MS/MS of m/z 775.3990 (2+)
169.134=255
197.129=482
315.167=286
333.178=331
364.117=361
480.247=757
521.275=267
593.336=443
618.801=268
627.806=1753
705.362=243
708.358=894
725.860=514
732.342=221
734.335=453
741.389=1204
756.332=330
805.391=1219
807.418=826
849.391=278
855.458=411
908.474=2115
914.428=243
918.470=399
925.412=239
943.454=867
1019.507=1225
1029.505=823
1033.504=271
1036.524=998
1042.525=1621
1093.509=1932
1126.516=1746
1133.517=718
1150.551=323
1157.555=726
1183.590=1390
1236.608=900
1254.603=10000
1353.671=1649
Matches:
1. VPVPDVSVVDLTC(+57.02)K + a sodium ion in place of a proton (+21.982 Da) (site open) [90%]
Identified fragments: a2 (169.13), b2 (197.13), y4 (521.28), y11-H2O^2+ (618.80), y11^2+ (627.81), y13^2+ (725.86), y8 (943.45), y9 (1042.53), y10 (1157.56), y11 (1254.60), y12 (1353.67)

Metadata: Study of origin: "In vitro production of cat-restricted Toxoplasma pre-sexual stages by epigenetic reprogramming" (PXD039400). Organisms in this study: Homo sapiens and Toxoplasma gondii RH. The sample: strain: RH AP2XII-1 mAID / AP2XI-2 mAID; material: infected human foreskin fibroblast cells; genotype: AP2XII-1 and AP2XI-2 conditional double knockdown (auxin-inducible degron); treatment: indole-3-acetic acid (AP2 depletion); time: 48 h; medium: DMEM with 10% fetal bovine serum. Proteolysis: trypsin. The instrument used was Q Exactive HF.